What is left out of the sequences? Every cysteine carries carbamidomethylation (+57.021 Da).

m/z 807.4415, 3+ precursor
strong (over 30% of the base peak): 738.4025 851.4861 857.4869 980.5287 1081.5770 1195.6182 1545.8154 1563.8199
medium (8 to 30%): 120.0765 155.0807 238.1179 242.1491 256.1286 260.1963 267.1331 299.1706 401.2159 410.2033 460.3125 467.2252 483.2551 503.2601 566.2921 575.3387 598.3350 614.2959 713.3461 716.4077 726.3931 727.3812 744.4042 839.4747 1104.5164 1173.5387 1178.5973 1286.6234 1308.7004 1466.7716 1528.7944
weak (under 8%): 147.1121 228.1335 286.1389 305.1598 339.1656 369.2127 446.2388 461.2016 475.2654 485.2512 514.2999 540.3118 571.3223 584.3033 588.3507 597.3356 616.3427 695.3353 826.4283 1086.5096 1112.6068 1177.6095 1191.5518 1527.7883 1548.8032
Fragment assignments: 147.1121 -> y_1 +K, 260.1963 -> y_2 +I, 460.3125 -> y_4 +SI, 575.3387 -> y_5 +D, 738.4025 -> y_6 +Y, 851.4861 -> y_7 +I, 980.5287 -> y_8 +E, 1081.5770 -> y_9 +T, 1195.6182 -> y_10 +N, 1308.7004 -> y_11 +L, 1466.7716 -> y_13 +GT, 1563.8199 -> y_14 +P, 242.1491 -> b_2 +LQ, 299.1706 -> b_3 +G, 540.3118 -> b_6 +LGA, 597.3356 -> b_7 +G, 744.4042 -> b_8 +F, 857.4869 -> b_9 +I, 1112.6068 -> b_12 +PGT, 1177.6095 -> y_10-H2O, 1178.5973 -> y_10-NH3, 1545.8154 -> y_14-H2O, 726.3931 -> b_8-H2O, 727.3812 -> b_8-NH3, 839.4747 -> b_9-H2O, 716.4077 -> a_8, 155.0807 -> PG internal, 228.1335 -> LN internal, 238.1179 -> PGT-H2O internal, 256.1286 -> PGT internal, 369.2127 -> IPGT internal, 483.2551 -> PGTLN internal, 584.3033 -> PGTLNT internal
Best candidate: LQGLGAGFIPGTLNTEIYDSIIK (99%)
Formula: C111H178N26O34
Precursor mass error: +1.2 ppm
Intensity explained: 74%
Bond coverage: 17 of 22
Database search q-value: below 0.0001
Organism: Staphylococcus aureus
Observed mass: 2419.303 Da
Order taken from the database: L1-Q2, L4-A6, G11-T12, S20-I21

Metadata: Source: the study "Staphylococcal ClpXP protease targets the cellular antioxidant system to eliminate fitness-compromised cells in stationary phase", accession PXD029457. Biological source: Staphylococcus aureus. 100 µg protein reduced (DTT), alkylated (iodoacetamide), trypsin digested, C18 cleaned; 500 ng on 50 cm PepMap C18 nanoLC, 155 min gradient; Orbitrap Fusion Lumos DDA, HCD, MS1 120k, MS2 30k. Proteolysis was carried out with trypsin. For these measurements the instrument was Orbitrap Fusion Lumos.